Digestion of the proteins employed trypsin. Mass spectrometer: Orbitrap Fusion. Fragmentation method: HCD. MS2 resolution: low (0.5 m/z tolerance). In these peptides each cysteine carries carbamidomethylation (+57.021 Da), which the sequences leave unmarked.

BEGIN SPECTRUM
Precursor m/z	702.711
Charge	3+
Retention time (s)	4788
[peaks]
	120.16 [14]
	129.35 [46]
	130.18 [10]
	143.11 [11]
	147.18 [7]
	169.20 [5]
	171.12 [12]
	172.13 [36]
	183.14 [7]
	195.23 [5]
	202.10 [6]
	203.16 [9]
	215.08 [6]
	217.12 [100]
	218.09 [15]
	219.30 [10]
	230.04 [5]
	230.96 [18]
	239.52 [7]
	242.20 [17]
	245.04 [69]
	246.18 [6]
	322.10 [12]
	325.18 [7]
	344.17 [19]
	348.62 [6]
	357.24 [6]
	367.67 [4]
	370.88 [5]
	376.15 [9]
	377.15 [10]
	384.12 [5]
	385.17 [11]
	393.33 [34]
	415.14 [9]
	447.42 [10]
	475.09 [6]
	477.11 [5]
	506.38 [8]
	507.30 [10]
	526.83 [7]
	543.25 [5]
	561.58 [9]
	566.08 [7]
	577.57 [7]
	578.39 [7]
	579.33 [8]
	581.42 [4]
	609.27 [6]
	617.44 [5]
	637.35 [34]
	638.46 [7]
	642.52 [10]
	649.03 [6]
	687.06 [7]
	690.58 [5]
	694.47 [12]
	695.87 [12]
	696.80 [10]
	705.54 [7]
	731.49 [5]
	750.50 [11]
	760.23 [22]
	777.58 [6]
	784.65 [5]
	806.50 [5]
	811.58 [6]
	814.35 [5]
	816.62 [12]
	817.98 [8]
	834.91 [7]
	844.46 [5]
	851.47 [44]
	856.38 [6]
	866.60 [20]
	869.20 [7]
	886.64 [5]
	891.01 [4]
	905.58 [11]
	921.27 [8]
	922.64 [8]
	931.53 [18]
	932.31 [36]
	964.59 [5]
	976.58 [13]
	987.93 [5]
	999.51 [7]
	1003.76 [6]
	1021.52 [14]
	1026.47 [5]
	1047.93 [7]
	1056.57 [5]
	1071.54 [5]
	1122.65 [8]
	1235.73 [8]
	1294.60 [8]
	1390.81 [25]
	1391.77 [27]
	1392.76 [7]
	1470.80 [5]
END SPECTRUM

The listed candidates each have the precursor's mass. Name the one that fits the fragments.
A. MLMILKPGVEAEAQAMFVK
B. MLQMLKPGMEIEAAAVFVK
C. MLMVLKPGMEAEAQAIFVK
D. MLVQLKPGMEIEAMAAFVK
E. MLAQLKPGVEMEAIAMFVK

MLMVLKPGMEAEAQAIFVK, option C. b and y ions matched: 7 for A, 9 for B, 17 for C, 11 for D and 6 for E.

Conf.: very high, 99%
Peaks accounted for: 120.16 immonium F, 147.18 y1, 217.12 a2, 245.04 b2, 376.15 b3, 393.33 y3, 506.38 y4, 507.30 y14^3+, 566.08 b10^2+, 695.87 y13^2+, 705.54 y6, 760.23 y14^2+, 816.62 y15^2+, 905.58 y8, 976.58 y9, 1390.81 y13, 1391.77 y13 iso1